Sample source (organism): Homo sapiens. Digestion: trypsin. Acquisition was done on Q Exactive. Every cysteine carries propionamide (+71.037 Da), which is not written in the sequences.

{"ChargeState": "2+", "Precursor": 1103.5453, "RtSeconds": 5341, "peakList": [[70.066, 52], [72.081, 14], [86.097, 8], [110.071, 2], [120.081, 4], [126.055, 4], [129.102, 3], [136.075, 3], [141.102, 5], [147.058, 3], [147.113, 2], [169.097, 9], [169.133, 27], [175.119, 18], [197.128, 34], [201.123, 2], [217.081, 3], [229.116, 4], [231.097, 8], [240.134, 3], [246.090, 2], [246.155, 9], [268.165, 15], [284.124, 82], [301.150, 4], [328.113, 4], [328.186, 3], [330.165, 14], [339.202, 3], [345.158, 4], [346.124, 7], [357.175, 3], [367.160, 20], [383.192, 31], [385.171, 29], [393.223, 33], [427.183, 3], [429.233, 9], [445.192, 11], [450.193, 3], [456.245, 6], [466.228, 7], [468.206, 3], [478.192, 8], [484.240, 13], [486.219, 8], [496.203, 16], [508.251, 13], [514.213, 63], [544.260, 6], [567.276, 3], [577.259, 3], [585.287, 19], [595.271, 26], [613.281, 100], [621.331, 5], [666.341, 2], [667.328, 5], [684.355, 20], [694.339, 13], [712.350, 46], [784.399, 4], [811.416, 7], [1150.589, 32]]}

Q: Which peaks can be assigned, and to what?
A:
175.119: y1
246.155: y2
393.223: y3
508.251: y4
621.331: y5
784.399: y6
1150.589: y10
197.128: b2
268.165: b3
383.192: b4
484.240: b5
613.281: b6
712.350: b7
811.416: b8
466.228: b5-H2O
595.271: b6-H2O
694.339: b7-H2O
169.133: a2
456.245: a5
585.287: a6
684.355: a7
141.102: internal-PA-CO
169.097: internal-PA
201.123: internal-EV-CO
217.081: internal-DT
229.116: internal-EV
231.097: internal-TE
246.090: internal-CA
284.124: internal-PAD
328.113: internal-DTE-H2O
328.186: internal-EVV
330.165: internal-TEV
345.158: internal-VCA
346.124: internal-DTE
385.171: internal-PADT
429.233: internal-TEVV
445.192: internal-DTEV
514.213: internal-PADTE
70.066: immonium P
72.081: immonium V
86.097: immonium L/I
120.081: immonium F
136.075: immonium Y

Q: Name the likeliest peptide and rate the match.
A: VPADTEVVCAPPTAYIDFAR (confidence 99%)

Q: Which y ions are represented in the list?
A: y1, y2, y3, y4, y5, y6 and y10.

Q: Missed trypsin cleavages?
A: Missed cleavages: none.

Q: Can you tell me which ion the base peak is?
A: The peak at m/z 613.281 comes from b6, that is, the first 6 residues (VPADTE), charge 1+.

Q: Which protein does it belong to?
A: Triosephosphate isomerase (TPI1, P60174), residues 34 to 53.